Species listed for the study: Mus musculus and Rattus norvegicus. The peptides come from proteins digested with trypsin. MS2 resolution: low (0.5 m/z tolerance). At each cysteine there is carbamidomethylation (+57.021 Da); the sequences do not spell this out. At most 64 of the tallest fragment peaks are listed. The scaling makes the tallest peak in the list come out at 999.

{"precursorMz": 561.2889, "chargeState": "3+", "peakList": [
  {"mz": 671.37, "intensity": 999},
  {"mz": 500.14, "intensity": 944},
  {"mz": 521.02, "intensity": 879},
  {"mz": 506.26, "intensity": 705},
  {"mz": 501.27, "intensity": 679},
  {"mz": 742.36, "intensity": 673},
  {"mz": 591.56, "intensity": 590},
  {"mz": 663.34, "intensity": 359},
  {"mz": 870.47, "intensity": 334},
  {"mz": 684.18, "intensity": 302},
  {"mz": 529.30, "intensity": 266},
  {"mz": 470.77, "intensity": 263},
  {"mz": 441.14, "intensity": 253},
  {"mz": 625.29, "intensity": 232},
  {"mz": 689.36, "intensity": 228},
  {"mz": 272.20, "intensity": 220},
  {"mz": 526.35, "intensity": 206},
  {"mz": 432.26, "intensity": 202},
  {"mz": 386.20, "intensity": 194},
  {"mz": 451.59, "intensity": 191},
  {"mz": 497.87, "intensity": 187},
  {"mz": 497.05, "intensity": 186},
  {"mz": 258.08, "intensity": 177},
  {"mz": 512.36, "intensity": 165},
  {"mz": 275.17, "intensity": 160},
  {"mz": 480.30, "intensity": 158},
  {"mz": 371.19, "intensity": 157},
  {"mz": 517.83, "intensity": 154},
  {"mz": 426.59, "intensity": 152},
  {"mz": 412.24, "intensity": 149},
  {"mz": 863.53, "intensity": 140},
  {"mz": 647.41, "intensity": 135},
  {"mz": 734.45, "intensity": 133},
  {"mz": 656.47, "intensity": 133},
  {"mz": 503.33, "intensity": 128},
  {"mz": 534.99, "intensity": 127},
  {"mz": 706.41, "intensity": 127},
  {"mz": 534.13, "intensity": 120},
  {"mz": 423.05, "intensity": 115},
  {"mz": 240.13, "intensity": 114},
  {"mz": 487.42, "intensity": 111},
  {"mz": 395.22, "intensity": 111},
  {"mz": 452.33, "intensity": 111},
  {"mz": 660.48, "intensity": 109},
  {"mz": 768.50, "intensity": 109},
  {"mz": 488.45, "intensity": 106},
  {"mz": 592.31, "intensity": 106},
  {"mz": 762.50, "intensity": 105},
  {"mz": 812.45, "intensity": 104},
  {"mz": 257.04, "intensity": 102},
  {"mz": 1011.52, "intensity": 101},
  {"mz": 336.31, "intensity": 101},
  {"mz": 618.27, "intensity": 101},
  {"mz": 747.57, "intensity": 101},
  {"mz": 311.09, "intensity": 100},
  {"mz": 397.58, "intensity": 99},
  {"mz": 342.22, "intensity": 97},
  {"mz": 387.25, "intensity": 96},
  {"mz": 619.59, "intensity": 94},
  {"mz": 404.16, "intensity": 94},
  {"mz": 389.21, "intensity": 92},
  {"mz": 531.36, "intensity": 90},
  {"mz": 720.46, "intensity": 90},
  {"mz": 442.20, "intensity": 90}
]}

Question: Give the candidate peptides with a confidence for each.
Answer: NKGAEPSQQALGPEQK, 0.99

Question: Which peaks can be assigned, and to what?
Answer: 272.20 = a3, 275.17 = y2, 336.31 = y6++, 371.19 = b4, 386.20 = y3-H2O, 404.16 = y3, 470.77 = b9++, 500.14 = y9++ or b5, 501.27 = y4, 506.26 = b10++, 592.31 = y11++, 656.47 = y12++, 671.37 = y6, 684.18 = b7, 720.46 = y14++, 742.36 = y7, 768.50 = b15++, 812.45 = b8, 870.47 = y8, 1011.52 = b10

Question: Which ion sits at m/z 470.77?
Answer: Ion: b9++. m/z: 470.77. Corresponds to the first 9 residues (NKGAEPSQQ), charge 2+.

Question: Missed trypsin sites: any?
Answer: 1 skipped, after K2.

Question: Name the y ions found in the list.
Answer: y2, y3, y4, y6, y7, y8, y11, y12 and y14.